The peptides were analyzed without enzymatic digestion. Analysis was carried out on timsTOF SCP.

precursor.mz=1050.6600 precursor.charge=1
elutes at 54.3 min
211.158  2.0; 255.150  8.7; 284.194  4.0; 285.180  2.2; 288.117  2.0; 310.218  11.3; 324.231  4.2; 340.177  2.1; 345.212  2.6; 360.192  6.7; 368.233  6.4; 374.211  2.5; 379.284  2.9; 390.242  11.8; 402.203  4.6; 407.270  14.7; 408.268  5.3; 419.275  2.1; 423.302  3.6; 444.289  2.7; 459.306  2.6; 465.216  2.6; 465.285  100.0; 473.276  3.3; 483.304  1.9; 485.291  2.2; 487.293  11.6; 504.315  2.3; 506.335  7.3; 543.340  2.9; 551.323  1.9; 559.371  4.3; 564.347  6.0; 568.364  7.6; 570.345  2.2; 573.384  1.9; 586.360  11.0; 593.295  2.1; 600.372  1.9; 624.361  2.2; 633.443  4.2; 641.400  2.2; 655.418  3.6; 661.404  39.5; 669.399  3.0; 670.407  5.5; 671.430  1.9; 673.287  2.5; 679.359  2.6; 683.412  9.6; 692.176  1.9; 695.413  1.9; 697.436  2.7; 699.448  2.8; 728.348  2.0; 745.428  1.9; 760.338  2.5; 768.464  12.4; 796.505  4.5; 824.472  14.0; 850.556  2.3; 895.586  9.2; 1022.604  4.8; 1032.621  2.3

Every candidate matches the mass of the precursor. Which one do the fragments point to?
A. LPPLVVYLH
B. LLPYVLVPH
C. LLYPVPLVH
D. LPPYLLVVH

C, that is, LLYPVPLVH.

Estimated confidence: 0.90
Peak annotations: y2+ +VH (255.150) | y3+ +L (368.233) | y4+ +P (465.285) | y5+ +V (564.347) | y6+ +P (661.404) | y7+ +Y (824.472) | b3+ +LLY (390.242) | b4+ +P (487.293) | b5+ +V (586.360) | b6+ +P (683.412) | b7+ +L (796.505) | b8+ +V (895.586) | b5-H2O+ (568.364) | a4+ (459.306) | a6+ (655.418) | precursor-H2O+ (1032.621) | int. VPL (310.218) | int. YPV (360.192) | int. LYP (374.211) | int. PVPL (407.270) | int. LYPV (473.276) | int. PVPLV (506.335) | int. PVPL M+1 (408.268)